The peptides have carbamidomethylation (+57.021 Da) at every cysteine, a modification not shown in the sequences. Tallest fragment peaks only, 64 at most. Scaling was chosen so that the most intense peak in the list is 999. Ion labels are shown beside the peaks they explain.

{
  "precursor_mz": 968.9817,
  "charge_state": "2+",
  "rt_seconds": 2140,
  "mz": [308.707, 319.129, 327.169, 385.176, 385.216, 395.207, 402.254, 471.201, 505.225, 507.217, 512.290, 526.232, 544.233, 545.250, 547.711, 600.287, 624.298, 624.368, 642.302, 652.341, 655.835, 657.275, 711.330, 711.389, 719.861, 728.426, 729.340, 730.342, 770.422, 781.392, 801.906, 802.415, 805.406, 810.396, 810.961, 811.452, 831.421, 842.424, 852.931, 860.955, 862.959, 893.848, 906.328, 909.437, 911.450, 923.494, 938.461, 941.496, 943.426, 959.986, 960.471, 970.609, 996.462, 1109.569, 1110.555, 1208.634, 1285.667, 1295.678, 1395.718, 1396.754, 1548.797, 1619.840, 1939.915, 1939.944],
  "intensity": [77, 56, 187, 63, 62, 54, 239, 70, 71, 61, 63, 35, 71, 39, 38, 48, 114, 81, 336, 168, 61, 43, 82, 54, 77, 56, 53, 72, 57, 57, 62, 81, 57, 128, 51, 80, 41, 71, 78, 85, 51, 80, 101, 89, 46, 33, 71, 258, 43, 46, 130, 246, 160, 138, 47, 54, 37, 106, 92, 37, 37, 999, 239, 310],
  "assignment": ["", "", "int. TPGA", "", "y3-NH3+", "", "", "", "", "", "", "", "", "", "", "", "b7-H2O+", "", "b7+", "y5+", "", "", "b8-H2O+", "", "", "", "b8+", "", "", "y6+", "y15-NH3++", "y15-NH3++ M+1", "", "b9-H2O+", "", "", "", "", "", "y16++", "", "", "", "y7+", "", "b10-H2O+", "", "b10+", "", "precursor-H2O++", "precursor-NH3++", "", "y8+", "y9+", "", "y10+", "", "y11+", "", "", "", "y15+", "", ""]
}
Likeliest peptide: SETPGAVSVISQESYINR [very high]
Mods: none
Molecular formula: C82H133N23O31
Error: -2.5 ppm
Matched intensity: 51%
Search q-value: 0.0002
Protein's organism: Caulobacter vibrioides
Neutral mass: 1935.949 Da
Peptide ends: one end was not made by the enzyme

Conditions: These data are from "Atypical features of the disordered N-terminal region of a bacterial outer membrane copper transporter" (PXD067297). The sample was taken from Caulobacter vibrioides NA1000. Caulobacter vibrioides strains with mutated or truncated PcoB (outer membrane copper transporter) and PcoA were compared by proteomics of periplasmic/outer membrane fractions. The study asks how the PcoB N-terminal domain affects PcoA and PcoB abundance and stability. Conditions of this sample: strain: NA1000; medium: PYE. Protease: trypsin. The spectra were recorded on timsTOF Pro.